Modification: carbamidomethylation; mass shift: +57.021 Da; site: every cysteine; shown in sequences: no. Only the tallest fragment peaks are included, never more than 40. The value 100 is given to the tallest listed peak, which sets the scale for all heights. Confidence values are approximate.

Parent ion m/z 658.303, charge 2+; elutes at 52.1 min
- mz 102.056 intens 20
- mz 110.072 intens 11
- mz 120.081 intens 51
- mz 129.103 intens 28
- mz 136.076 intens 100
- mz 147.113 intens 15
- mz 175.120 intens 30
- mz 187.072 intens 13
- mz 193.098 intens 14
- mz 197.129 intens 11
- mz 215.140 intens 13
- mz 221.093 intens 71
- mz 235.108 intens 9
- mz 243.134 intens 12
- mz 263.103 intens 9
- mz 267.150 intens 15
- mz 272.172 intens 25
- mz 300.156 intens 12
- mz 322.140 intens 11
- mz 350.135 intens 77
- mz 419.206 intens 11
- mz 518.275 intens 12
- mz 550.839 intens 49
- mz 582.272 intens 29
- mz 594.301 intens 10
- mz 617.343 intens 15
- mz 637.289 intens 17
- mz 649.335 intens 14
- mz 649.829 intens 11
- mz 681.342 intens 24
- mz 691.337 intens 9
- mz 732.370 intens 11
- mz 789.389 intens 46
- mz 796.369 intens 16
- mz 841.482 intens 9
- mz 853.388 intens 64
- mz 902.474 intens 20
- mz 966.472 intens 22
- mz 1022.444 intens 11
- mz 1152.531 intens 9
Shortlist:
- YGELGDVYM(ox)PR, probability 99%
Modified residues: oxidation on M9
Explained intensity: 71%
Backbone bonds with an ion: 10 of 10
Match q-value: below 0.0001
Protein match: Splicing factor, arginine/serine-rich 2 (SC-35), isoform CRA_a (Esi_0164_0021, D7FM62)
Protein's organism: Ectocarpus siliculosus
Neutral mass: 1314.591 Da
Order taken from the database: none
Interpreted peaks:
- 102.056: imm. E
- 136.076: imm. Y
- 175.120: y1
- 187.072: internal GE
- 193.098: a2
- 215.140: internal EL-28
- 221.093: b2
- 243.134: internal EL
- 272.172: y2
- 300.156: internal GEL
- 322.140: a3
- 350.135: b3
- 419.206: y3
- 518.275: y4-64
- 582.272: y4
- 617.343: y5-64
- 681.342: y5
- 732.370: y6-64
- 789.389: y7-64
- 796.369: y6
- 853.388: y7
- 902.474: y8-64
- 966.472: y8
- 1152.531: y10

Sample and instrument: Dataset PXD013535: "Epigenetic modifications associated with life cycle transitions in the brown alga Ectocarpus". The sample comes from Ectocarpus siliculosus. The study surveys histone post-translational modifications in the brown alga Ectocarpus by mass spectrometry of gel-purified histones. It combines this census with ChIP-seq and RNA-seq of sporophyte and gametophyte generations to relate histone marks to generation-biased gene expression. The deposited runs are identification runs. Digestion of the proteins employed trypsin. Fragmentation by HCD; spectra measured on Q Exactive HF-X.